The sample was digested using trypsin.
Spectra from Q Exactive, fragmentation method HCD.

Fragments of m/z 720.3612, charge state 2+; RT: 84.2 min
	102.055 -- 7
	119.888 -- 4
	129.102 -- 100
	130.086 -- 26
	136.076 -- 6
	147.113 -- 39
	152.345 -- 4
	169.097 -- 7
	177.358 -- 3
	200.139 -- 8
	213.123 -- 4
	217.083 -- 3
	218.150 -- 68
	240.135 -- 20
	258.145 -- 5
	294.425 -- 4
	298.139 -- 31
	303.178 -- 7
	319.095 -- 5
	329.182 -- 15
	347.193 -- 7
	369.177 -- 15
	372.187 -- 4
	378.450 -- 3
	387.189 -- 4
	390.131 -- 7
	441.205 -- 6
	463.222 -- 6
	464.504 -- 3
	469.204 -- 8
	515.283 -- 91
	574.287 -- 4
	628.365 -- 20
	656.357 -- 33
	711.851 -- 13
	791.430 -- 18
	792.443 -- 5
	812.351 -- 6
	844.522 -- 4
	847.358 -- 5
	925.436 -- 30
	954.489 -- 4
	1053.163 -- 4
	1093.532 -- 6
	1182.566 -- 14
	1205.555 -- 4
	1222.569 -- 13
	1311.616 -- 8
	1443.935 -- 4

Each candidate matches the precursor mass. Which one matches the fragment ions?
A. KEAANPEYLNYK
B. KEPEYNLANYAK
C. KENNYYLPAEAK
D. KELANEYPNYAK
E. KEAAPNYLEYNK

Option C. b and y ions matched: 5 for A, 6 for B, 16 for C, 6 for D and 5 for E.

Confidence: 0.99
Explained peaks:
147.113 → y1 +K
218.150 → y2 +A
347.193 → y3 +E
515.283 → y5 +PA
628.365 → y6 +L
791.430 → y7 +Y
954.489 → y8 +Y
1182.566 → y10 +NN
1311.616 → y11 +E
258.145 → b2 +KE
372.187 → b3 +N
812.351 → b6 +NYY
925.436 → b7 +L
463.222 → b7^2+
1093.532 → b9 +PA
1222.569 → b10 +E
129.102 → y1-H2O
130.086 → y1-NH3
200.139 → y2-H2O
329.182 → y3-H2O
240.135 → b2-H2O
469.204 → b4-NH3
1205.555 → b10-NH3
711.851 → precursor-NH3^2+
169.097 → int PA
298.139 → int PAE
369.177 → int PAEA
102.055 → E immonium
136.076 → Y immonium